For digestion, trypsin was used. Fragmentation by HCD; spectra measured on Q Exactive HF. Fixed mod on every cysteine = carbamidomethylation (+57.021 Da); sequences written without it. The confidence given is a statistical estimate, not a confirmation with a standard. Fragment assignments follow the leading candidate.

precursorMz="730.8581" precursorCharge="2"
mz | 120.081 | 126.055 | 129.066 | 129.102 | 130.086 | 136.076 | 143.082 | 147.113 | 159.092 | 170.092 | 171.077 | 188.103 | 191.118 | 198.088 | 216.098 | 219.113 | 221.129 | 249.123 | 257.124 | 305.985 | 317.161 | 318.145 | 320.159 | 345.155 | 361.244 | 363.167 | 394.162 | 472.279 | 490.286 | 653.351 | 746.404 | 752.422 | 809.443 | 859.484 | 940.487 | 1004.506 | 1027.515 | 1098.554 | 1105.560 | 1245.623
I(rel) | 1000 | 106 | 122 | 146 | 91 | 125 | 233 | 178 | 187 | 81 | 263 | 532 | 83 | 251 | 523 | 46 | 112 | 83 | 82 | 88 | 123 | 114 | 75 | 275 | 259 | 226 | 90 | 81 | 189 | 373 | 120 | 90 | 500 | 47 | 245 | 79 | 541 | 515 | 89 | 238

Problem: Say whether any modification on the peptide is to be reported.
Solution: None.

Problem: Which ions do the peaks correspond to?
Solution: 120.08 immonium F, 129.10 y1-18, 130.09 y1-17, 136.08 immonium Y, 147.11 y1, 188.10 a2, 191.12 FA-28 internal, 198.09 b2-18, 216.10 b2, 219.11 FA internal, 221.13 TF-28 internal, 249.12 TF internal, 320.16 TFA internal, 345.16 b3-18, 361.24 y3, 363.17 b3, 394.16 YET internal, 472.28 y4-18, 490.29 y4, 653.35 y5, 752.42 y6, 809.44 y7, 940.49 y8, 1027.52 y9, 1098.55 y10, 1245.62 y11

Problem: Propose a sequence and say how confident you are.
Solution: {"NTFASMGVYETLK": 0.99}